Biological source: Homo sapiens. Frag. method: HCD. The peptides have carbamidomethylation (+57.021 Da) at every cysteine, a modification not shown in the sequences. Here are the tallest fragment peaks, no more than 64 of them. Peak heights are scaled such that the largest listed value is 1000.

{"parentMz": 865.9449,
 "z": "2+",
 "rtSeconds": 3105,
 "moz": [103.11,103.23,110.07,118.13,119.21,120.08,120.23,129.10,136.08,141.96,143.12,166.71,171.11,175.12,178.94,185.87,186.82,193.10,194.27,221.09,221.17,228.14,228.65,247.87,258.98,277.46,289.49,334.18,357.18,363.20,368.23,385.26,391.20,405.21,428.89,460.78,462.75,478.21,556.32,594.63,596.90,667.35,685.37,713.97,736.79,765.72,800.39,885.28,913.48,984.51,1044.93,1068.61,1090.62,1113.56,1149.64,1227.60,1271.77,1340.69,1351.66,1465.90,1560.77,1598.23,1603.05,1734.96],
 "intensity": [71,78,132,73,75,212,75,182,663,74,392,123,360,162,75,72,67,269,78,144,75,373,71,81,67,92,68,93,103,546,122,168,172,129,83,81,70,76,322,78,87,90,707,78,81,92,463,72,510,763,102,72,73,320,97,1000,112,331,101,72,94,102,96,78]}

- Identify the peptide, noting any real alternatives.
  AVGYINEAIDEGNPLR, 0.99

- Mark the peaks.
  175.12	y1
385.26	y3
556.32	y5
685.37	y6
800.39	y7
913.48	y8
984.51	y9
1113.56	y10
1227.60	y11
1340.69	y12
1560.77	y14
171.11	b2
228.14	b3
391.20	b4
368.23	y3-17
667.35	y6-18
143.12	a2
363.20	a4
193.10	int GY-28
221.09	int GY
334.18	int GYI
357.18	int INE
136.08	Imm-Y

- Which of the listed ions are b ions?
  b2, b3 and b4.

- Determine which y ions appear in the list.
  y1, y3, y5, y6, y7, y8, y9, y10, y11, y12 and y14.

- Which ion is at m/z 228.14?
  For m/z 228.14, the assignment is b3: the first 3 residues (AVG), charge 1+.

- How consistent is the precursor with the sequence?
  The calculated m/z equals 865.9390; accordingly, the error equals +6.8 ppm.